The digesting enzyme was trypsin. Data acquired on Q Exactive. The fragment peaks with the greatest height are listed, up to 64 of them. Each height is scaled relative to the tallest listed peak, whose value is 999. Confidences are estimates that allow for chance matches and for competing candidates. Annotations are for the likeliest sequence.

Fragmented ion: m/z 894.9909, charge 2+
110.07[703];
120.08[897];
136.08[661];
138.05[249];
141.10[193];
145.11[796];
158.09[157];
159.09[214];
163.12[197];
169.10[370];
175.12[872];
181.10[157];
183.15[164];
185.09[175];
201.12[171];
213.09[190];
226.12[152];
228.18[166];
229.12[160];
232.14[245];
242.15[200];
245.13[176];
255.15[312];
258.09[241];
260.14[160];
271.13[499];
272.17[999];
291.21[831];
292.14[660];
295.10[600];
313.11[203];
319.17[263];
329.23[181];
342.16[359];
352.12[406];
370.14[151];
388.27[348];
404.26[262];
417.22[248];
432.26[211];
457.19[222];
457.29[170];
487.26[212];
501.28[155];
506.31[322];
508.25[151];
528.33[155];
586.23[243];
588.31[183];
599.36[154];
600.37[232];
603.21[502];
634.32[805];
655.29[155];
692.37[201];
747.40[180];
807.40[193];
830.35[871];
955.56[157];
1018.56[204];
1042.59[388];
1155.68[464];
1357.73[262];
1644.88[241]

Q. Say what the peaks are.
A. y1 +R 175.12; y2 +P 272.17; y8 955.56; y9 +S 1042.59; y10 +I 1155.68; y12 +SD 1357.73; b1 +[+144.1021]-S 232.14; b2 +S 319.17; b3 +L 432.26; b5 +SD 634.32; b6 +I 747.40; y1-17 158.09; y2-17 255.15; b4-18 501.28; a3 404.26; intact tag 145.11

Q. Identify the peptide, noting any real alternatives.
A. {"[+144.1021]-SSLSDISSLLQIEPR": "very high"}

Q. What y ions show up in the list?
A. y1, y2, y8, y9, y10 and y12.

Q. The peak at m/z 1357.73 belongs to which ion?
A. m/z: 1357.73 | Ion: y12 | Description: the last 12 residues (SDISSLLQIEPR), charge 1+

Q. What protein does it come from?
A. Mitochondrial import receptor subunit TOM34 (Tomm34, Q9CYG7), residues 279 to 293.